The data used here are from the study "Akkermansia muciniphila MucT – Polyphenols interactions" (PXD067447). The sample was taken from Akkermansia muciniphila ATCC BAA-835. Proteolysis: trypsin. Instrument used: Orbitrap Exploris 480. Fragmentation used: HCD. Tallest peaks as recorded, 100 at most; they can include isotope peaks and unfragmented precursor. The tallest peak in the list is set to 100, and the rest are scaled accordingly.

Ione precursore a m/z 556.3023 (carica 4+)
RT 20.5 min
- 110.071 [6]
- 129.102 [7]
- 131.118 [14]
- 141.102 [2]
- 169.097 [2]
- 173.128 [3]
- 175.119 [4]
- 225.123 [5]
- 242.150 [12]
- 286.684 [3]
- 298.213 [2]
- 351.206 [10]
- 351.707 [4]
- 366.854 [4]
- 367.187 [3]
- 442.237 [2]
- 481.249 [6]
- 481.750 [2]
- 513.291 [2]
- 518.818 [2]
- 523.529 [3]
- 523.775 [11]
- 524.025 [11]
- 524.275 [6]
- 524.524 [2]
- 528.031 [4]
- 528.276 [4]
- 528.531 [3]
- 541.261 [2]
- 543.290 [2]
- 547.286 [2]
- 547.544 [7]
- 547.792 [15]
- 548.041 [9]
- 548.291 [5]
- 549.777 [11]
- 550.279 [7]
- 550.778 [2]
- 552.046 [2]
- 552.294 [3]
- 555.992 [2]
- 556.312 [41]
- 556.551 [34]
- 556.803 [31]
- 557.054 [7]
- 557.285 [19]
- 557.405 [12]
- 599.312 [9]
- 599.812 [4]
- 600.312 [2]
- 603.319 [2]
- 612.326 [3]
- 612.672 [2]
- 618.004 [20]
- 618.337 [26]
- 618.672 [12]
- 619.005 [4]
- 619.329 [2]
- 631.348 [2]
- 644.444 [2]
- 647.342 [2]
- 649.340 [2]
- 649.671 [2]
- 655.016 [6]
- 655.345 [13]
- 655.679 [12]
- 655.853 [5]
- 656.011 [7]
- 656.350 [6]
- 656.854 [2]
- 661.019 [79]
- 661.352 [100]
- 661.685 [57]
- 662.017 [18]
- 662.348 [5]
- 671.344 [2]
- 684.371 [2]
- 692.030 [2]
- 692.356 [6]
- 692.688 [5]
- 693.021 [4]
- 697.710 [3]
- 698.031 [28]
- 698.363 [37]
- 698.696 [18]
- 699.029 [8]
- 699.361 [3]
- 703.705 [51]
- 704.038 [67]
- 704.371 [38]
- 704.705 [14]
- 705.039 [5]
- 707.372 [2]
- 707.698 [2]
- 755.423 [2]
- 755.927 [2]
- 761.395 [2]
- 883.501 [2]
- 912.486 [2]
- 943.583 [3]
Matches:
1. LQEGERAKLVHMEERLGAR: 0.99
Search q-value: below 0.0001
Source protein: Chaperone protein ClpB (clpB, B2UQD4)
Protein positions: 554-572
Taxon: Akkermansia muciniphila
Neutral mass: 2221.180 Da
Ion assignments: 110.071: immonium H; 175.119: y1; 225.123: b2-NH3; 242.150: b2; 286.684: y5 2+; 351.206: y6 2+; 351.707: y6 2+ M+1; 366.854: y9 3+; 367.187: y9 3+ M+1; 481.249: y8 2+; 481.750: y8 2+ M+1; 513.291: b9 2+; 528.031: y18 4+; 528.276: internal-EERL; 541.261: y9-NH3 2+; 549.777: y9 2+; 550.279: y9 2+ M+1; 550.778: y9 2+ M+2; 552.046: prec-NH3 4+; 552.294: prec-NH3 4+ M+1; 599.312: y10 2+; 599.812: y10 2+ M+1; 600.312: y10 2+ M+2; 618.004: y16 3+; 618.337: y16 3+ M+1; 618.672: y16 3+ M+2; 619.005: y16 3+ M+3; 647.342: y11-NH3 2+; 661.019: y17 3+; 661.352: y17 3+ M+1; 661.685: y17 3+ M+2; 662.017: y17 3+ M+3; 703.705: y18 3+; 704.038: y18 3+ M+1; 704.371: y18 3+ M+2; 704.705: y18 3+ M+3; 755.423: y13 2+; 755.927: y13 2+ M+1; 761.395: b13 2+; 912.486: b8